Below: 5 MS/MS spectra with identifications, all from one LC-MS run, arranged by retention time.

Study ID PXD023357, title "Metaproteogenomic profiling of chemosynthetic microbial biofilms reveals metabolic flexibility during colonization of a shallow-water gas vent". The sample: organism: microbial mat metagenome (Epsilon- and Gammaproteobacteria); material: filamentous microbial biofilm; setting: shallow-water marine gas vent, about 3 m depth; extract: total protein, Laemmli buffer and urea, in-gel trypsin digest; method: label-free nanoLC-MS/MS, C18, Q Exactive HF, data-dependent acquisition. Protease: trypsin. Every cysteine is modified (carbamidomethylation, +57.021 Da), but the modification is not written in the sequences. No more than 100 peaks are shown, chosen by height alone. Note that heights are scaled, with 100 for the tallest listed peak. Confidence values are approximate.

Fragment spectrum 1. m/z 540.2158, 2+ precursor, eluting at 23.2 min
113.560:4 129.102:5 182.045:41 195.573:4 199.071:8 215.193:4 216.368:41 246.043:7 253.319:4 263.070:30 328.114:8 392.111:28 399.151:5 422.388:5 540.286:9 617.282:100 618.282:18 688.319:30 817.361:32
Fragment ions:
y5: 617.282
y6 +A: 688.319
y7 +E: 817.361
b2 +DM(+15.99): 263.070
b3 +E: 392.111
b2-CH4SO: 199.071
b3-CH4SO: 328.114
b4-CH4SO: 399.151
y5 M+1: 618.282
Candidate: DM(+15.99)EAPANCR, very likely
Error: -0.1 ppm
Explained intensity: 67%

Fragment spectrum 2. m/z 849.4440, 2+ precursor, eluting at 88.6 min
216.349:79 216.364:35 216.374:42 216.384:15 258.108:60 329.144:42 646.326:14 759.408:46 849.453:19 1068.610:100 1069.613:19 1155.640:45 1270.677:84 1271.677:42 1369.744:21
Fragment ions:
y7: 646.326
y8 +L: 759.408
y11 +PVI: 1068.610
y12 +S: 1155.640
y13 +D: 1270.677
y14 +V: 1369.744
b3 +AAD: 258.108
b4 +A: 329.144
y11 M+1: 1069.613
y13 M+1: 1271.677
Candidate: AADAVDSPVILQGSAGAR, very likely
Error: -0.6 ppm
Explained intensity: 71%

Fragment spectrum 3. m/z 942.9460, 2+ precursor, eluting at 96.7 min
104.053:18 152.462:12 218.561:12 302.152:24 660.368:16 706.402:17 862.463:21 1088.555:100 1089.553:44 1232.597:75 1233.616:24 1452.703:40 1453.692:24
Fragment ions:
y7: 660.368
y9 +TT: 862.463
y11 +PE: 1088.555
y13 +GS: 1232.597
y15 +GY: 1452.703
b3 +IGM: 302.152
imm M: 104.053
y11 M+1: 1089.553
Candidate: IGMMGYGSPETTTGGNALK, very likely
Error: +0.9 ppm
Explained intensity: 79%

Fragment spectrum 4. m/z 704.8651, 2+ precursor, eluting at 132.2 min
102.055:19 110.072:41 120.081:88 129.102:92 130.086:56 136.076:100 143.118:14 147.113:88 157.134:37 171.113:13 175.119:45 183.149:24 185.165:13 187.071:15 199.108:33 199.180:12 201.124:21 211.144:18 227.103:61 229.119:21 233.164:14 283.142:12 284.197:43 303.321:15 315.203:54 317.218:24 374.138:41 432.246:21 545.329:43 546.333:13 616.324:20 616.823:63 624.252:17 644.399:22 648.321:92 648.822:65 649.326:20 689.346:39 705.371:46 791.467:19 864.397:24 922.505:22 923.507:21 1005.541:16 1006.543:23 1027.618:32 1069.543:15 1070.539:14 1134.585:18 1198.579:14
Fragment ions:
y1 +K: 147.113
y3 +AV: 317.218
y4 +D: 432.246
y5 +I: 545.329
y6 +V: 644.399
y7 +F: 791.467
y8 +M: 922.505
y9 +M(+15.99): 1069.543
y10 +E: 1198.579
y11(2+) +P: 648.321
b2 +LP: 211.144
b7: 864.397
y1-H2O: 129.102
y1-NH3: 130.086
y9-CH4SO: 1005.541
y10-CH4SO: 1134.585
y11-CH4SO(2+): 616.324
a2: 183.149
int. PEM(+15.99): 374.138
imm E: 102.055
imm F: 120.081
y5 M+1: 546.333
y11(2+) M+1: 648.822
y11(2+) M+2: 649.326
y8 M+1: 923.507
y9 M+1: 1070.539
Candidate: LPEM(+15.99)MFVIDAVK, very likely
Error: +1.0 ppm
Explained intensity: 54%

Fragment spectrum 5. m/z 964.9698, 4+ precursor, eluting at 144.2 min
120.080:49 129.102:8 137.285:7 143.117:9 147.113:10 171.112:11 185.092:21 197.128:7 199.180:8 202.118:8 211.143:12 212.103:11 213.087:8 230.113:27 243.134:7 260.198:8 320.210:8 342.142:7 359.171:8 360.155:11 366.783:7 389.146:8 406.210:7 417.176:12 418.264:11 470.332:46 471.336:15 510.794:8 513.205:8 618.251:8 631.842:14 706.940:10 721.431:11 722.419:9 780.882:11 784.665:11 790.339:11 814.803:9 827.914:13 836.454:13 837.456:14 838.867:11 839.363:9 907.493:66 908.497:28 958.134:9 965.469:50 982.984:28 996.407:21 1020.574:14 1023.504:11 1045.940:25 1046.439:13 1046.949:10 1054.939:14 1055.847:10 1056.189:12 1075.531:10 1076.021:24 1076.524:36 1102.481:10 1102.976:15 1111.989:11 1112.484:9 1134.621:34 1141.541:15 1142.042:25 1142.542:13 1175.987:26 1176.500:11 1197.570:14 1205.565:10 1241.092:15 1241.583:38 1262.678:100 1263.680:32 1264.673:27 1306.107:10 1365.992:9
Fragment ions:
y1 +K: 147.113
y2 +L: 260.198
y4 +PI: 470.332
y6 +NH: 721.431
y7 +D: 836.454
y8 +A: 907.493
y9 +I: 1020.574
y9(2+): 510.794
y10 +N: 1134.621
y12 +GA: 1262.678
y12(2+): 631.842
b2 +QT: 230.113
b8: 790.339
b20(2+): 1054.939
y1-H2O: 129.102
b2-H2O: 212.103
b2-NH3: 213.087
b3-H2O: 359.171
b3-NH3: 360.155
b4-NH3: 417.176
b6-H2O: 618.251
b19-H2O(2+): 996.407
b20-H2O(2+): 1045.940
b21-H2O(2+): 1102.481
b21-NH3(2+): 1102.976
b22-H2O(2+): 1175.987
a2: 202.118
int. IG-CO: 143.117
int. IG: 171.112
int. PI: 211.143
imm F: 120.080
y4 M+1: 471.336
y8 M+1: 908.497
b20-H2O(2+) M+1: 1046.439
b20-H2O(2+) M+2: 1046.949
y12 M+1: 1263.680
y12 M+2: 1264.673
Candidate: QTFGSDGPPASYEDFSHADVIM(+15.99)LIGANIADNHPILK, very likely
Error: +2.3 ppm
Explained intensity: 57%